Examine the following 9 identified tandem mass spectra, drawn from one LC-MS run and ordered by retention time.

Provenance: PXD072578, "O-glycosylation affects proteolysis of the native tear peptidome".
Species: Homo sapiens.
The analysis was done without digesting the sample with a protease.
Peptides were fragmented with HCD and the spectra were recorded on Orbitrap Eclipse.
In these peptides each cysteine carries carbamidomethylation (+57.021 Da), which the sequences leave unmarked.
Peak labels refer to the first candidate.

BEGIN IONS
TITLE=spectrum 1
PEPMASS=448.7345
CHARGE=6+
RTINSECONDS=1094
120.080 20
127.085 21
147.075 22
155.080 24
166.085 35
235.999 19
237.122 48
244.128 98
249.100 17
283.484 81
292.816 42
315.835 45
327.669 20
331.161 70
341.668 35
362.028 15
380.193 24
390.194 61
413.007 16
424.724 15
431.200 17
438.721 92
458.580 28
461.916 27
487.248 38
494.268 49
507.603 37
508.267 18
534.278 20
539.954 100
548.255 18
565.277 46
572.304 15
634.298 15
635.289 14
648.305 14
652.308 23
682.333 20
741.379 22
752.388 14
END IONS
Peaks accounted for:
- 458.580: y11+++
- 507.603: y12+++ +F
- 539.954: y13+++ +P
- 572.304: y14+++ +P
- 682.333: b6+
- 341.668: b6++
- 390.194: b7++ +P
- 438.721: b8++ +P
- 292.816: b8+++
- 487.248: b9++ +P
- 752.388: y12-NH3++
- 120.080: imm. F
Peptide call: GGHHRHPPPPPFQNQQRPPRRGH
Confidence in the match: 90%
Looks chimeric with: GPPQGQSPQ, charge 2, m/z 448.22; its peaks: y1+ 147.075, b2+ 155.080, y2+ 244.128, y3+ 331.161, b4+ 380.193, b6+ 565.277, b7+ 652.308

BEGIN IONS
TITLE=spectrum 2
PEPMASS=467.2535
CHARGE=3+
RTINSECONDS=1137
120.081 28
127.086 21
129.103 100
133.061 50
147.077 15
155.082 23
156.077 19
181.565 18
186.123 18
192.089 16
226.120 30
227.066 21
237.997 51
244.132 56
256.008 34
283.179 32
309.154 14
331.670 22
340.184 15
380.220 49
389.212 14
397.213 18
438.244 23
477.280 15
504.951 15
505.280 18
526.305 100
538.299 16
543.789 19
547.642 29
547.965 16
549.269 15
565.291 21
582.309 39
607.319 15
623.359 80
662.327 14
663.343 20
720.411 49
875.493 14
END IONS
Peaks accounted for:
- 389.212: y7++
- 244.132: b3+ +VSG
- 526.305: b6+ +KPG
- 623.359: b7+ +P
- 720.411: b8+ +P
- 663.343: y6-NH3+
- 226.120: b3-H2O+
- 380.220: b9-H2O++
- 283.179: internal-GKP
- 120.081: imm. F
Peptide call: VSGKPGPPGFMGIR
Confidence in the match: 90%

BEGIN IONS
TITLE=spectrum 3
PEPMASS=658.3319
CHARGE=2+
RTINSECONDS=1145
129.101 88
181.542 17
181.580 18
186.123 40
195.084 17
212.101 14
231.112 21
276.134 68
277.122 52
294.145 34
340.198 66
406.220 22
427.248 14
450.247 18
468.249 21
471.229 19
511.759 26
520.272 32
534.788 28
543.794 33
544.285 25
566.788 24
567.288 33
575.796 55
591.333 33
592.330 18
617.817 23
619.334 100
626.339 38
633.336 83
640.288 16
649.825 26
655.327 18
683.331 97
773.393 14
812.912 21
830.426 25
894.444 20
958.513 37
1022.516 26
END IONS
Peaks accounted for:
- 294.145: y2+ +QF
- 633.336: y6+
- 186.123: b2+ +KG
- 683.331: b7+
- 1022.516: b11+
- 511.759: b11++
- 575.796: b12++ +Q
- 276.134: y2-H2O+
- 277.122: y2-NH3+
- 406.220: b4-CH4SO+
- 619.334: b7-CH4SO+
- 830.426: b10-CH4SO+
- 566.788: b12-H2O++
- 567.288: b12-NH3++
- 649.825: prec-NH3++
- 212.101: internal-PGG
- 340.198: internal-PGGK
Peptide call: KGM(ox)HGGVPGGKQF
Confidence in the match: 90%

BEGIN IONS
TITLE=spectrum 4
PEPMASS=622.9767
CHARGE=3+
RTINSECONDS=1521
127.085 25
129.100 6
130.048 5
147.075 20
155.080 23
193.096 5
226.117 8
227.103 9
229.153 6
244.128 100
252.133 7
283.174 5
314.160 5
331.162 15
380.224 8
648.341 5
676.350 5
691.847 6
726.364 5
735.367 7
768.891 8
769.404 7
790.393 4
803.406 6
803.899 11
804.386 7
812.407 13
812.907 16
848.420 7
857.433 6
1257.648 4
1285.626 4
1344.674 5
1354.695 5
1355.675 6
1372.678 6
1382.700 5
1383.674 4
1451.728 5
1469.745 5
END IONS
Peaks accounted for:
- 147.075: y1+ +Q
- 244.128: y2+ +P
- 331.162: y3+ +S
- 155.080: b2+ +GP
- 252.133: b3+ +P
- 676.350: b14++
- 768.891: b16++ +GQ
- 812.407: b17++ +S
- 130.048: y1-NH3+
- 226.117: y2-H2O+
- 227.103: y2-NH3+
- 1372.678: y14-H2O+
- 848.420: y17-NH3++
- 803.406: b17-H2O++
- 803.899: b17-NH3++
- 127.085: a2+
- 812.907: b17++ 13C
Peptide call: GPPPQGGRPQGPPQGQSPQ
Confidence in the match: 90%

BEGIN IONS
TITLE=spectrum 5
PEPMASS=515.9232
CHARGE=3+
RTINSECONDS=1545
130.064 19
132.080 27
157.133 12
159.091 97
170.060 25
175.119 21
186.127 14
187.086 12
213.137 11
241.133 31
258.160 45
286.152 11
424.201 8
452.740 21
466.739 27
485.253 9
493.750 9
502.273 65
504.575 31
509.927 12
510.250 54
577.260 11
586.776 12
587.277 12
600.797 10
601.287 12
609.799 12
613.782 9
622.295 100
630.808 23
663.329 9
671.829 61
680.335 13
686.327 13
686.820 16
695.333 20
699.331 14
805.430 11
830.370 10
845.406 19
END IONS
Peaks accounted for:
- 175.119: y1+ +R
- 577.260: y4+ +CQN
- 424.201: y6++ +NR
- 630.808: y9++ +AWR
- 680.335: y10++ +V
- 286.152: b2+ +WV
- 485.253: b7++
- 686.327: b10++ +CQN
- 830.370: y6-NH3+
- 586.776: y8-NH3++
- 622.295: y9-NH3++
- 671.829: y10-NH3++
- 258.160: a2+
- 509.927: prec-H2O+++
- 510.250: prec-NH3+++
- 587.277: internal-RNRC
- 159.091: imm. W
Peptide call: WVAWRNRCQNR
Confidence in the match: 99%

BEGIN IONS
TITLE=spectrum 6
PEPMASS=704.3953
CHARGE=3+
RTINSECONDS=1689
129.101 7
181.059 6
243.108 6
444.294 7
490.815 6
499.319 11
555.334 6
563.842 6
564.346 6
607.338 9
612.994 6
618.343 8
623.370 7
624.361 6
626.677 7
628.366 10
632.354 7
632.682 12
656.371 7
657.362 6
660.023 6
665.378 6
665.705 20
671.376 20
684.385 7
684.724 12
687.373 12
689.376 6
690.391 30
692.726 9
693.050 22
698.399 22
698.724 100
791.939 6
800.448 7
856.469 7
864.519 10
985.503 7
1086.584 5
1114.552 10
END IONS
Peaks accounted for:
- 444.294: y4+
- 499.319: y9++
- 563.842: y10++ +E
- 628.366: y11++ +E
- 800.448: y14++ +KSE
- 243.108: b2+ +QN
- 856.469: b7+
- 985.503: b8+ +E
- 1114.552: b9+ +E
- 490.815: y9-NH3++
- 555.334: y10-NH3++
- 684.385: y12-NH3++
- 791.939: y14-NH3++
- 623.370: b5-NH3+
- 698.399: prec-H2O+++
- 698.724: prec-NH3+++
- 564.346: y10++ 13C
Peptide call: QNLRKSEEEVAARRARVV
Confidence in the match: 90%

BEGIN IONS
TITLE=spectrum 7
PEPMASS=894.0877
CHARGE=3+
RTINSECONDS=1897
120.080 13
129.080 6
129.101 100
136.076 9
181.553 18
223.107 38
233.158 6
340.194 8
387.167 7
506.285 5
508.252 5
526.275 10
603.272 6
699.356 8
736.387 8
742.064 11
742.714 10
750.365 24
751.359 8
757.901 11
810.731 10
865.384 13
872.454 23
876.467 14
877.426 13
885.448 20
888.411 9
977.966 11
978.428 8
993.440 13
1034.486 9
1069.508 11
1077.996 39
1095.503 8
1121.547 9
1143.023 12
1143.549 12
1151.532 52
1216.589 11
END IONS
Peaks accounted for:
- 750.365: y6+
- 865.384: y7+ +D
- 993.440: y8+ +Q
- 1121.547: y9+ +K
- 1034.486: y18++
- 1077.996: y19++ +S
- 1151.532: y20++ +F
- 810.731: y21+++ +K
- 526.275: b4+
- 1069.508: y19-NH3++
- 1143.023: y20-NH3++
- 508.252: b4-H2O+
- 223.107: a2+
- 888.411: prec-NH3+++
- 120.080: imm. F
- 136.076: imm. Y
Peptide call: SYKFSNSGSRITCAKQDSCRSQL
Confidence in the match: 90%

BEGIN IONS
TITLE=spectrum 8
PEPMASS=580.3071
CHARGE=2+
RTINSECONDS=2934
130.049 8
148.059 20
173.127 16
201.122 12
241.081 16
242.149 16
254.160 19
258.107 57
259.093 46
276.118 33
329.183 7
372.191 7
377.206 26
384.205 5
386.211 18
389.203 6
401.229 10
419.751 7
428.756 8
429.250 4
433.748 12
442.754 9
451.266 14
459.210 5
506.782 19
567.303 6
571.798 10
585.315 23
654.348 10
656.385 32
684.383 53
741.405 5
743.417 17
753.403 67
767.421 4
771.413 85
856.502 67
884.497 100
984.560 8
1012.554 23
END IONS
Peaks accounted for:
- 148.059: y1+ +E
- 276.118: y2+ +Q
- 389.203: y3+ +L
- 254.160: b2+ +PR
- 401.229: b3+ +F
- 585.315: b5+ +PS
- 684.383: b6+ +V
- 771.413: b7+ +S
- 386.211: b7++
- 884.497: b8+ +L
- 442.754: b8++
- 1012.554: b9+ +Q
- 506.782: b9++
- 130.049: y1-H2O+
- 258.107: y2-H2O+
- 259.093: y2-NH3+
- 459.210: y4-NH3+
- 384.205: b3-NH3+
- 567.303: b5-H2O+
- 753.403: b7-H2O+
- 377.206: b7-H2O++
- 433.748: b8-H2O++
- 656.385: a6+
- 743.417: a7+
- 856.502: a8+
- 984.560: a9+
- 571.798: prec-NH3++
- 173.127: internal-SL-CO
- 201.122: internal-SL
- 242.149: internal-LQ
- 329.183: internal-SLQ
Peptide call: PRFPSVSLQE
Confidence in the match: 99%

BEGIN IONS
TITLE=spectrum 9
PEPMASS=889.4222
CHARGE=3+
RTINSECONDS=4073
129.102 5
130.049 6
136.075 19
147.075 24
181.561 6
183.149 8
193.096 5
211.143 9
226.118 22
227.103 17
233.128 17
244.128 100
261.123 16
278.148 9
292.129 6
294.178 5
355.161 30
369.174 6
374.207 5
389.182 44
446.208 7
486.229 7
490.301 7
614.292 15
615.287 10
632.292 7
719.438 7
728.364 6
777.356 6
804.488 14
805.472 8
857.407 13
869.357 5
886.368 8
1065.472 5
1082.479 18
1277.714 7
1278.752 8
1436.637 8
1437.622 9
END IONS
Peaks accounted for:
- 147.075: y1+ +Q
- 244.128: y2+ +P
- 632.292: y5+ +PYQ
- 857.407: y7+ +PQ
- 886.368: b8+
- 1082.479: b10+ +PV
- 1436.637: b13+ +PEQ
- 130.049: y1-NH3+
- 226.118: y2-H2O+
- 227.103: y2-NH3+
- 355.161: y3-NH3+
- 1065.472: b10-NH3+
- 193.096: a2+
- 183.149: internal-PL-CO
- 211.143: internal-PL
- 233.128: internal-PY-CO
- 261.123: internal-PY
- 292.129: internal-YQ
- 294.178: internal-PVP
- 374.207: internal-PLY
- 389.182: internal-PYQ
- 486.229: internal-PYQP
- 614.292: internal-PQPYQ
- 136.075: imm. Y
Peptide call: GYGYGPYQPVPEQPLYPQPYQPQ
Confidence in the match: 90%